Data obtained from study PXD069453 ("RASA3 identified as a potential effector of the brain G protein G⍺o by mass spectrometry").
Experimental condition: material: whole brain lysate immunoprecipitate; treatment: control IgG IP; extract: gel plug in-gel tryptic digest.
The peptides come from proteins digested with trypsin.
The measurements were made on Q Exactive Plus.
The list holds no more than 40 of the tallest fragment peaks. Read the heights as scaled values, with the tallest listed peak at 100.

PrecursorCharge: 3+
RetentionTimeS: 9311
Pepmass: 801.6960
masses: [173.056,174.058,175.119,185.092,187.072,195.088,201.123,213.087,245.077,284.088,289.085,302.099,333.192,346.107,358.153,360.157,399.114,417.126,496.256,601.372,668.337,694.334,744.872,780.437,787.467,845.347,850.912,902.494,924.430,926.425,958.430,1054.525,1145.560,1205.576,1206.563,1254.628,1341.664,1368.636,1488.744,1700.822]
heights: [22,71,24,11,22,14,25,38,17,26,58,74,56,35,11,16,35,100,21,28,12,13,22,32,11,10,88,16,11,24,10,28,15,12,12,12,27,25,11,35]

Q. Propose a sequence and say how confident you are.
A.
1. (ac)-MDGEDIPDFSSLKEETAYWK (near certain)

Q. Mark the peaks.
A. 333.192 y2, 496.256 y3, 668.337 y5, 926.425 y7, 1054.525 y8, 1254.628 y10, 1341.664 y11, 1488.744 y12, 744.872 y12++, 1700.822 y14, 850.912 y14++, 174.058 b1, 289.085 b2, 346.107 b3, 173.056 internal-DG, 185.092 internal-PD-CO, 187.072 internal-GE, 201.123 internal-SL, 213.087 internal-PD, 245.077 internal-ED, 284.088 internal-DGE-H2O, 302.099 internal-DGE, 360.157 internal-PDF, 417.126 internal-DGED

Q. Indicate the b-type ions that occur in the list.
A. b1, b2 and b3.

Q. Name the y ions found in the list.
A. y2, y3, y5, y7, y8, y10, y11, y12 and y14.

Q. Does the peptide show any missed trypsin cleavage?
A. The peptide has 1, after K13.

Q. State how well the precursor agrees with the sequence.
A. A theoretical m/z of 801.6947 puts the error at +1.6 ppm.